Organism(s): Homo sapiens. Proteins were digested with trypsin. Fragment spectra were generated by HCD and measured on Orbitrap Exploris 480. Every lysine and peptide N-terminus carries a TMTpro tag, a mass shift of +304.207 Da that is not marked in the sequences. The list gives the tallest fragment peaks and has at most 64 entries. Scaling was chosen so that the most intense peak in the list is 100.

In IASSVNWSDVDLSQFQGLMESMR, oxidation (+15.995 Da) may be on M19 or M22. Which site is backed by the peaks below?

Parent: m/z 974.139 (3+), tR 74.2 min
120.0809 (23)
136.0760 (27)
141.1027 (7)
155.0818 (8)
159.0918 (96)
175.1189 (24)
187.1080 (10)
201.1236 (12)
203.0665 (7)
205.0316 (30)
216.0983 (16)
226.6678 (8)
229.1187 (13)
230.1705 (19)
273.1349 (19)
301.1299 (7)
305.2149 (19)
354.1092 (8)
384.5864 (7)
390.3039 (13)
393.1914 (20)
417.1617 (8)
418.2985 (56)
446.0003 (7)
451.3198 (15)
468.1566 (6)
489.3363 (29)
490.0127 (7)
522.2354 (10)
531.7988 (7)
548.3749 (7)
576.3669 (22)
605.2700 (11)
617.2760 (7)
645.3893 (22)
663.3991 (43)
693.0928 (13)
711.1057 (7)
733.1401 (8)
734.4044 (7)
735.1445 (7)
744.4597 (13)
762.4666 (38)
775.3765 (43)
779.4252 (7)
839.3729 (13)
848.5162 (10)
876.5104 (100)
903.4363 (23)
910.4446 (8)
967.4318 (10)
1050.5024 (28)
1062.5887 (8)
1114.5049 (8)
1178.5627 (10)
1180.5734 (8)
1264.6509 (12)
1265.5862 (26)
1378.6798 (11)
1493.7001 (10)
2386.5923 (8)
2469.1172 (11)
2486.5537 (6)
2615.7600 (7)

Ion(s) y3 at 393.1914 and y4 at 522.2354: match for M19, no match for M22. Position of the modification: M19. Written out: IASSVNWSDVDLSQFQGLM[Oxidation]ESMR.

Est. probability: 99%
Peak assignments:
876.5104	b6
159.0918	imm W
418.2985	b1
663.3991	b4
775.3765	y7-CH4SO
762.4666	b5
489.3363	b2
1050.5024	y9-CH4SO
1265.5862	y11-CH4SO
175.1189	y1
903.4363	y8-CH4SO
120.0809	imm F
576.3669	b3
645.3893	b4-H2O
393.1914	y3
305.2149	whole tag
273.1349	internal NW-CO
216.0983	internal SQ
839.3729	y7
744.4597	b5-H2O
390.3039	a1
229.1187	internal DL
201.1236	internal LS
1264.6509	b9
1378.6798	y12-CH4SO
605.2700	y5-CH4SO
1178.5627	y10-CH4SO
187.1080	internal SV
967.4318	y8
522.2354	y4
1493.7001	y13-CH4SO
848.5162	a6
1062.5887	b7
1114.5049	y9
417.1617	internal SDVD
301.1299	internal NW
548.3749	a3
203.0665	internal SD